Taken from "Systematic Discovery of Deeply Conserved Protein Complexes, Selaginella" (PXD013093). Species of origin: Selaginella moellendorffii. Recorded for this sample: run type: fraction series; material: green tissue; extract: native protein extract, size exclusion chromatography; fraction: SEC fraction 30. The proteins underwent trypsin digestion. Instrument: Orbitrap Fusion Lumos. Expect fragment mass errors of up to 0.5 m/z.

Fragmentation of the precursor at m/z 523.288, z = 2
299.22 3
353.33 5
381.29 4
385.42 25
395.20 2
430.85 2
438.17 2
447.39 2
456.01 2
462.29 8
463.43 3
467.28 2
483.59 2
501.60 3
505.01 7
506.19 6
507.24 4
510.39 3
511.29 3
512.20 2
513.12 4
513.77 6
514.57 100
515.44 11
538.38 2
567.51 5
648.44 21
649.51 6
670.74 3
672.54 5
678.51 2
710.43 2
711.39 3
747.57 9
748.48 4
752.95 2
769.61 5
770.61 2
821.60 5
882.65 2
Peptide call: QGIVWSVEK
ID confidence: confident
Chemical formula: C48H76N12O14
Calculated monoisotopic mass: 1044.5604 Da
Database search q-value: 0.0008
Order taken from the database: Q1-I3, S6-K9
Marked peaks: 462.29 y4 | 648.44 y5 | 747.57 y6 | 299.22 b3 | 381.29 b4-NH3 | 514.57 parent-H2O(2+) | 463.43 y4+i | 649.51 y5+i | 748.48 y6+i